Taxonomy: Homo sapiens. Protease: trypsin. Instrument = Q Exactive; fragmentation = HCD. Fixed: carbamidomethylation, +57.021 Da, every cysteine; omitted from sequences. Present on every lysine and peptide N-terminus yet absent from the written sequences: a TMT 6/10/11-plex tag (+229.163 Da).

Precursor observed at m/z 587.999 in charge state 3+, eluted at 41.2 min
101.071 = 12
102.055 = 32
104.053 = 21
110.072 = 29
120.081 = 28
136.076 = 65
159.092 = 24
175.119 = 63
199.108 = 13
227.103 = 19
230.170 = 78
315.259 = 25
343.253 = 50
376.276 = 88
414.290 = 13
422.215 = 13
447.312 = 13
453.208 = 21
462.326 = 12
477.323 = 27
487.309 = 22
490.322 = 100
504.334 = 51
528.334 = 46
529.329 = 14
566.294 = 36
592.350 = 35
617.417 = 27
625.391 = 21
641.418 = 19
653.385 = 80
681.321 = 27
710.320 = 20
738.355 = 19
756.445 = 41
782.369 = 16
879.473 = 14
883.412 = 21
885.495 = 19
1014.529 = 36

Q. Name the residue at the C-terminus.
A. The residue is lysine (K).

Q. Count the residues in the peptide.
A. Residue count: 11.

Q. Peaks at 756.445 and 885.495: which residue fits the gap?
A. Taking the difference yields 129.050, in agreement with glutamate (E), residue mass 129.043.

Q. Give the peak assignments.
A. y1+ (376.276), y2+ (504.334), y3+ (617.417), b1+ (343.253), b2+ (414.290), b3+ (528.334), b4+ (641.418), b5+ (756.445), b6+ (885.495), b7+ (1014.529), y2-NH3+ (487.309), a1+ (315.259), immonium Q (101.071), immonium E (102.055), immonium M (104.053), whole tag (230.170)

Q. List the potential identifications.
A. LANIDEEMLQK 99%

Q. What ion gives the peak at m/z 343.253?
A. m/z 343.253 is labelled b1+, which refers to the first residue (L), charge 1+.